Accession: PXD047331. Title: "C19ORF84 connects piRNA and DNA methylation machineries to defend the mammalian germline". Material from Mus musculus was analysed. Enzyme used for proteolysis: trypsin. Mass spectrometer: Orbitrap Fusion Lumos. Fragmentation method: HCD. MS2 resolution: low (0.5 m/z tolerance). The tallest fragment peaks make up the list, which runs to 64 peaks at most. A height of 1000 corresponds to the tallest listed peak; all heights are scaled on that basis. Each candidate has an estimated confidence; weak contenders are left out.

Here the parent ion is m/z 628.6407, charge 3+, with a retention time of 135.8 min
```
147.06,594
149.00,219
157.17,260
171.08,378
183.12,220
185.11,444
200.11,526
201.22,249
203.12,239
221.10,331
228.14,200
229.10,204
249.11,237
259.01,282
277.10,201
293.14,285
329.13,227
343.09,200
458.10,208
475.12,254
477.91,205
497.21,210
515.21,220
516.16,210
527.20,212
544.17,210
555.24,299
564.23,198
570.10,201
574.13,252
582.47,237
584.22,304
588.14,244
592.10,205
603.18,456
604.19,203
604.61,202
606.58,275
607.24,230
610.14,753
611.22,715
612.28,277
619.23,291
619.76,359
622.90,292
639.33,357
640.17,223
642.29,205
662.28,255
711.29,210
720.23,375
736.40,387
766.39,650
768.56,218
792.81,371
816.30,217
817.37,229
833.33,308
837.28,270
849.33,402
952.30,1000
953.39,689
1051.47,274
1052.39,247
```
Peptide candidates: {"NITFDELVDAYQEQAK": 0.99}
Modifications: none; Elemental formula: C83H126N20O30; Monoisotopic mass: 1882.8949 Da; Precursor mass error: +2.9 ppm; Explained intensity: 34%; Taxon: Mus musculus; Measured neutral mass: 1882.900 Da; Residues whose order the peaks leave open: N1-I2, F4-E6, E13-A15
Fragment ions: 147.06 is y1, 200.11 is a2 or y2-H2O, 228.14 is b2, 329.13 is b3, 475.12 is y4, 515.21 is b9-H2O++, 603.18 is y5, 604.19 is y5 isotope, 622.90 is parent-H2O+++, 720.23 is b6, 766.39 is y6, 816.30 is b7-NH3, 833.33 is b7, 837.28 is y7, 952.30 is y8, 953.39 is y8 isotope, 1051.47 is y9